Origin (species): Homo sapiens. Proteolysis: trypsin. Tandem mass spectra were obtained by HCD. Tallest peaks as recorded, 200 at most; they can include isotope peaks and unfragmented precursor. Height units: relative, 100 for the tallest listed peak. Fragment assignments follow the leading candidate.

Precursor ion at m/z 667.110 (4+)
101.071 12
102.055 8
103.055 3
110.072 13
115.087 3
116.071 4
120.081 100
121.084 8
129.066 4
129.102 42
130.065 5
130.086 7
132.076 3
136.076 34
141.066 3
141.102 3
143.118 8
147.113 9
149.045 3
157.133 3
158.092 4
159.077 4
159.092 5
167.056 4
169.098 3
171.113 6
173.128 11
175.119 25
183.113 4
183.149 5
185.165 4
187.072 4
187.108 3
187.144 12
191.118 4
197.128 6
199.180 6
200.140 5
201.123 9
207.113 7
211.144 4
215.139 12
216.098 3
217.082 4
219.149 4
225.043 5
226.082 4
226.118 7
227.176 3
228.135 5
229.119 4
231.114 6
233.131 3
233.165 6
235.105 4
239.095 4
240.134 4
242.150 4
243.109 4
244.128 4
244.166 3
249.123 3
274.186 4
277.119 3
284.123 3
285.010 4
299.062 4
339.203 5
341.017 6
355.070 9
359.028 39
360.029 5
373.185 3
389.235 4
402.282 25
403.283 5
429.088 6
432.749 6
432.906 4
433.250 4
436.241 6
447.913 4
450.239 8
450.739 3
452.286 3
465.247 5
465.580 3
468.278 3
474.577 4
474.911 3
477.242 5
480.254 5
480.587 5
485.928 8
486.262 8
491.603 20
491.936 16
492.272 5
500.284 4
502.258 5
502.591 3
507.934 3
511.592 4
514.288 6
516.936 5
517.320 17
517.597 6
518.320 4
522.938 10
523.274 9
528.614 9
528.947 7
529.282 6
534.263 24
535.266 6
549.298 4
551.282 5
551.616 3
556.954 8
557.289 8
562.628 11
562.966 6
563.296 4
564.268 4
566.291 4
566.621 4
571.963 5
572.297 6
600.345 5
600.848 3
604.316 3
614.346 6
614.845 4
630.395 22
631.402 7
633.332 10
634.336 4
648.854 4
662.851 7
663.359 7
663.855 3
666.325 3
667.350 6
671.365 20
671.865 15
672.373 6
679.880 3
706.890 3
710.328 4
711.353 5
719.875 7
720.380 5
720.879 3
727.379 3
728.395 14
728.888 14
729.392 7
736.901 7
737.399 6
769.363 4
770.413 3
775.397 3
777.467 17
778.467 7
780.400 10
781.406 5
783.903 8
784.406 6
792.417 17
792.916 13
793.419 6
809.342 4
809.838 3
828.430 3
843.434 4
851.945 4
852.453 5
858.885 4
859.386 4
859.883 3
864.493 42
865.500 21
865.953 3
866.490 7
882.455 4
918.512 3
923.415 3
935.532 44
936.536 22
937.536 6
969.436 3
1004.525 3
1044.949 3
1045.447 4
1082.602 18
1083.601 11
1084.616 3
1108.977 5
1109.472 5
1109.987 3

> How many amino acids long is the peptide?
It contains 22 residues.

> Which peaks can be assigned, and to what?
101.071 is imm Q | 102.055 is imm E | 120.081 is imm F | 121.084 is imm F M+1 | 141.066 is internal-AS-H2O | 158.092 is y(1)-NH3 | 159.077 is internal-AS | 173.128 is internal-SL-CO | 175.119 is y(1) | 183.113 is internal-SL-H2O | 200.140 is internal-LN-CO | 201.123 is internal-SL | 228.135 is internal-LN | 229.119 is internal-ID | 242.150 is internal-QI | 243.109 is internal-NQ | 244.128 is internal-DK | 274.186 is y(2) | 373.185 is b(3) | 389.235 is y(6) 2+ | 402.282 is y(3) | 403.283 is y(3) M+1 | 432.749 is y(7) 2+ | 433.250 is y(7) 2+ M+1 | 447.913 is b(11) 3+ | 450.239 is b(7) 2+ | 450.739 is b(7) 2+ M+1 | 480.254 is y(12) 3+ | 480.587 is y(12) 3+ M+1 | 485.928 is b(12) 3+ | 486.262 is b(12) 3+ M+1 | 500.284 is y(4)-NH3 | 514.288 is b(8) 2+ | 528.614 is b(13) 3+ | 528.947 is b(13) 3+ M+1 | 529.282 is b(13) 3+ M+2 | 614.346 is b(10) 2+ | 614.845 is b(10) 2+ M+1 | 630.395 is y(5) | 631.402 is y(5) M+1 | 662.851 is y(11) 2+ | 671.365 is b(11) 2+ | 671.865 is b(11) 2+ M+1 | 719.875 is y(12) 2+ | 720.380 is y(12) 2+ M+1 | 720.879 is y(12) 2+ M+2 | 728.395 is b(12) 2+ | 769.363 is b(6)-NH3 | 777.467 is y(6) | 778.467 is y(6) M+1 | 783.903 is b(13)-NH3 2+ | 784.406 is b(13)-NH3 2+ M+1 | 792.417 is b(13) 2+ | 792.916 is b(13) 2+ M+1 | 793.419 is b(13) 2+ M+2 | 864.493 is y(7) | 865.500 is y(7) M+1 | 865.953 is b(14) 2+ | 918.512 is y(8)-NH3 | 935.532 is y(8) | 936.536 is y(8) M+1 | 937.536 is y(8) M+2 | 1082.602 is y(9) | 1083.601 is y(9) M+1

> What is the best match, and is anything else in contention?
1) SREREQIKSLNNQFASFIDKVR - 0.99

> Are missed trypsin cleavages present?
4: after R2, R4, K8 and K20.